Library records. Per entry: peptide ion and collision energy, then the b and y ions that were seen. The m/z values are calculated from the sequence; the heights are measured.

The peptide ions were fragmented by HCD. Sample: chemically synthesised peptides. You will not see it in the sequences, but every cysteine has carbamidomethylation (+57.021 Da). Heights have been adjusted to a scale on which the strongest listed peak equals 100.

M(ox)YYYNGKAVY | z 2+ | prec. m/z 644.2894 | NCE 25
```text
* (182.0812,72) "y1"
* (281.1496,26) "y2"
* (311.1060,86) "b2"
* (352.1867,2) "y3"
* (468.6996,7) "b7^2+"
* (474.1693,88) "b3"
* (480.2816,5) "y4"
* (489.2400,2) "y8^2+"
* (504.2182,100) "b8^2+"
* (537.3031,20) "y5"
* (553.7524,40) "b9^2+"
* (637.2327,9) "b4"
* (651.3461,35) "y6"
* (751.2756,9) "b5"
* (808.2971,6) "b6"
* (814.4094,72) "y7"
* (936.3920,13) "b7"
* (977.4727,84) "y8"
* (1007.4291,69) "b8"
* (1106.4976,43) "b9"
* (1140.5360,11) "y9"
```

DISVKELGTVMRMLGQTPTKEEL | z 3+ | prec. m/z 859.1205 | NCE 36
```text
* (132.1019,22) "y1"
* (229.1183,86) "b2"
* (261.1445,3) "y2"
* (316.1503,100) "b3"
* (390.1871,5) "y3"
* (415.2187,10) "b4"
* (518.2820,37) "y4"
* (543.3137,4) "b5"
* (619.3297,5) "y5"
* (665.3634,6) "b12^2+"
* (672.3563,33) "b6"
* (701.8716,7) "y12^2+"
* (716.3825,54) "y6"
* (730.8836,5) "b13^2+"
* (785.4404,17) "b7"
* (787.4257,11) "b14^2+"
* (815.9364,4) "b15^2+"
* (816.9260,13) "y14^2+"
* (817.4302,14) "y7"
* (842.4618,6) "b8"
* (867.4499,6) "y15^2+"
* (879.9657,19) "b16^2+"
* (895.9606,22) "y16^2+"
* (930.4895,23) "b17^2+"
* (943.5095,9) "b9"
* (952.5026,25) "y17^2+"
* (1002.5102,10) "y9"
* (1017.0239,28) "y18^2+"
* (1029.5398,13) "b19^2+"
* (1081.0714,28) "y19^2+"
* (1130.6056,6) "y20^2+"
* (1174.1216,12) "y21^2+"
```

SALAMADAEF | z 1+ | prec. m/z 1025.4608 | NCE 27
```text
* (474.2381,100) "b5"
* (545.2752,54) "b6"
* (660.3021,89) "b7"
* (731.3392,56) "b8"
* (860.3818,46) "b9"
```

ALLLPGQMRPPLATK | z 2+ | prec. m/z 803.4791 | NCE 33
```text
* (147.1128,10) "y1"
* (185.1284,39) "b2"
* (248.1605,6) "y2"
* (298.2125,64) "b3"
* (319.1976,2) "y3"
* (411.2966,2) "b4"
* (549.8080,1) "y10^2+"
* (598.3344,39) "y11^2+"
* (626.3872,7) "y6"
* (654.8765,8) "y12^2+"
* (913.5288,4) "y8"
* (1041.5874,1) "y9"
* (1098.6088,9) "y10"
* (1195.6616,100) "y11"
* (1308.7456,7) "y12"
* (1421.8297,2) "y13"
```

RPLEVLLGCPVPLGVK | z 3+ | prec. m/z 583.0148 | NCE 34
```text
* (147.1128,13) "y1"
* (246.1812,5) "y2"
* (298.1818,3) "b5^2+"
* (303.2027,12) "y3"
* (354.7238,8) "b6^2+"
* (355.2340,11) "y7^2+"
* (411.2658,4) "b7^2+"
* (416.2867,3) "y4"
* (435.2493,6) "y8^2+"
* (439.7766,5) "b8^2+"
* (496.2878,13) "b4"
* (513.3395,100) "y5"
* (520.3021,4) "y10^2+"
* (595.3562,42) "b5"
* (612.4079,6) "y6"
* (708.4403,83) "b6"
* (709.4607,96) "y7"
* (722.9209,2) "b13^2+"
* (821.5244,21) "b7"
* (869.4913,7) "y8"
* (878.5458,36) "b8"
* (926.5128,21) "y9"
* (1038.5764,16) "b9"
* (1039.5969,11) "y10"
* (1234.6976,3) "b11"
```

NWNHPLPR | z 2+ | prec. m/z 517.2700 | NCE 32
```text
* (175.1190,5) "y1"
* (241.6579,1) "y4^2+"
* (272.1717,15) "y2"
* (301.1295,22) "b2"
* (310.1874,12) "y5^2+"
* (367.2088,11) "y6^2+"
* (385.2558,5) "y3"
* (415.1725,9) "b3"
* (460.2485,10) "y7^2+"
* (482.3085,100) "y4"
* (552.2314,9) "b4"
* (619.3674,37) "y5"
* (649.2841,1) "b5"
* (733.4104,41) "y6"
* (762.3682,4) "b6"
* (919.4897,2) "y7"
```

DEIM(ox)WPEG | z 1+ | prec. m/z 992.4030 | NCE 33
```text
* (205.0819,3) "y2"
* (245.0768,41) "b2"
* (302.1347,74) "y3"
* (358.1609,100) "b3"
* (488.2140,33) "y4"
* (505.1963,75) "b4"
* (635.2494,2) "y5"
* (691.2756,5) "b5"
* (788.3284,1) "b6"
```

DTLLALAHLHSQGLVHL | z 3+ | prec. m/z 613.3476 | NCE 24
```text
* (132.1019,94) "y1"
* (217.0819,32) "b2"
* (269.1608,12) "y2"
* (330.1660,24) "b3"
* (443.2500,18) "b4"
* (514.2871,8) "b5"
* (570.8173,20) "y10^2+"
* (606.3358,35) "y11^2+"
* (662.8779,36) "y12^2+"
* (698.3964,100) "y13^2+"
* (698.4083,100) "b7"
* (754.9384,71) "y14^2+"
* (811.4805,35) "y15^2+"
* (853.9705,93) "b16^2+"
```

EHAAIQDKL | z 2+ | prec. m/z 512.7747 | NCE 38
```text
* (132.1019,6) "y1"
* (260.1969,29) "y2"
* (267.1088,100) "b2"
* (338.1459,57) "b3"
* (375.2238,18) "y3"
* (409.1830,48) "b4"
* (447.2274,4) "b8^2+"
* (448.2534,7) "y8^2+"
* (503.2824,11) "y4"
* (522.2671,20) "b5"
* (616.3665,8) "y5"
* (650.3256,4) "b6"
* (687.4036,9) "y6"
* (758.4407,16) "y7"
* (765.3526,4) "b7"
```

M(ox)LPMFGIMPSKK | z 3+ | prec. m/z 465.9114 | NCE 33
```text
* (147.1128,8) "y1"
* (230.1499,13) "y4^2+"
* (261.1267,11) "b2"
* (275.2078,11) "y2"
* (295.6702,5) "y5^2+"
* (352.2122,1) "y6^2+"
* (358.1795,4) "b3"
* (362.2398,10) "y3"
* (380.7229,1) "y7^2+"
* (454.2571,3) "y8^2+"
* (459.2926,100) "y4"
* (489.2200,6) "b4"
* (519.7773,2) "y9^2+"
* (568.3038,22) "y10^2+"
* (590.3331,30) "y5"
* (624.8458,1) "y11^2+"
* (636.2884,2) "b5"
* (693.3099,15) "b6"
* (703.4171,4) "y6"
* (760.4386,14) "y7"
* (806.3939,5) "b7"
* (907.5070,22) "y8"
* (1038.5475,7) "y9"
```

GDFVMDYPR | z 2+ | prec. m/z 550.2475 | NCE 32
```text
* (173.0557,4) "b2"
* (175.1190,6) "y1"
* (272.1717,11) "y2"
* (320.1241,39) "b3"
* (341.1549,1) "y5^2+"
* (390.6891,1) "y6^2+"
* (419.1925,5) "b4"
* (435.2350,50) "y3"
* (464.2233,1) "y7^2+"
* (550.2620,38) "y4"
* (681.3025,100) "y5"
* (780.3709,34) "y6"
* (927.4393,5) "y7"
```

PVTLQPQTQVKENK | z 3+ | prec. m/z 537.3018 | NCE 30
```text
* (147.1128,17) "y1"
* (197.1284,63) "b2"
* (261.1557,25) "y2"
* (298.1761,39) "b3"
* (411.2602,9) "b4"
* (518.2933,19) "y4"
* (536.2933,100) "y9^2+"
* (539.3188,48) "b5"
* (600.3226,17) "y10^2+"
* (617.3617,15) "y5"
* (656.8646,14) "y11^2+"
* (707.3884,93) "y12^2+"
* (732.3963,13) "b13^2+"
* (745.4203,14) "y6"
* (756.9227,18) "y13^2+"
* (846.4680,32) "y7"
* (1071.5793,84) "y9"
```

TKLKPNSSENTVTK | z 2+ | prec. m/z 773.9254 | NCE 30
```text
* (147.1128,4) "y1"
* (230.1499,32) "b2"
* (248.1605,16) "y2"
* (343.2340,30) "b3"
* (347.2289,2) "y3"
* (471.3289,17) "b4"
* (538.7646,8) "y10^2+"
* (562.3195,4) "y5"
* (600.8146,4) "b11^2+"
* (602.8120,18) "y11^2+"
* (650.3488,4) "b12^2+"
* (659.3541,10) "y12^2+"
* (691.3621,2) "y6"
* (700.8726,3) "b13^2+"
* (723.4016,3) "y13^2+"
* (865.4261,4) "y8"
* (979.4691,3) "y9"
* (1076.5219,100) "y10"
* (1099.5742,2) "b10"
* (1200.6219,2) "b11"
* (1204.6168,12) "y11"
* (1299.6903,10) "b12"
* (1317.7009,10) "y12"
```